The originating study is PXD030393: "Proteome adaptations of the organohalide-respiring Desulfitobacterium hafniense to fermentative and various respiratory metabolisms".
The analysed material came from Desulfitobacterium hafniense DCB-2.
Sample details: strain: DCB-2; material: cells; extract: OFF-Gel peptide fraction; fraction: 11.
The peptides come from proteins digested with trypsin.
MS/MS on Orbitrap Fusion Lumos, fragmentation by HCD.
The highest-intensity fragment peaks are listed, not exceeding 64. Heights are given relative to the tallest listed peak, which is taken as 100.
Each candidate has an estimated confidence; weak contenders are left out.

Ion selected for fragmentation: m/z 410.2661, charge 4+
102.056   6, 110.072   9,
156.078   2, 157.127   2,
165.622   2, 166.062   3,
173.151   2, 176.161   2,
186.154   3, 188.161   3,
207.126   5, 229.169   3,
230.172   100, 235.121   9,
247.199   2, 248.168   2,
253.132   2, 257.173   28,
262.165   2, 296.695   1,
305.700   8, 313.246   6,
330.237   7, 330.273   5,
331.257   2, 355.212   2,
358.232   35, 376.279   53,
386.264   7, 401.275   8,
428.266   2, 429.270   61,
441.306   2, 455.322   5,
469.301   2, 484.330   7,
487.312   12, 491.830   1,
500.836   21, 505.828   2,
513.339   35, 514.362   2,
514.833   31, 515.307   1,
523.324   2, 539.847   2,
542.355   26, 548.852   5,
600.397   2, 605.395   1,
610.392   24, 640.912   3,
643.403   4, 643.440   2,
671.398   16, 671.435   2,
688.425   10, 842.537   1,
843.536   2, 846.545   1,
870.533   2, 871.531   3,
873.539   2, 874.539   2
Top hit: [TMT6plex]-QALEK[TMT6plex]PHK[TMT6plex]
Conf.: firm
Other possibilities: none in contention
Calculated mass: 1637.0233 Da
Precursor error: +7.3 ppm
Share of listed intensity explained: 83%
Backbone bonds with an ion: 7 of 7
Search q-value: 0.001
Order not fixed by the main ion series: none
Peak assignments: 102.056 immonium E, 110.072 immonium H, 207.126 PH-CO internal, 230.172 cleaved tag, 235.121 PH internal, 257.173 y2²⁺, 305.700 y3²⁺, 330.237 a1, 358.232 b1, 376.279 y1, 401.275 a2, 429.270 b2, 455.322 K[TMT6plex]P internal, 469.301 EK[TMT6plex]-H2O internal, 484.330 y4²⁺, 487.312 EK[TMT6plex] internal, 505.828 b5-H2O²⁺, 513.339 y2, 514.362 a3, 514.833 b5²⁺, 539.847 y5-H2O²⁺, 542.355 b3, 548.852 y5²⁺, 600.397 LEK[TMT6plex] internal, 605.395 y6²⁺, 610.392 y3, 640.912 y7²⁺, 643.403 a4, 671.398 b4, 671.435 ALEK[TMT6plex] internal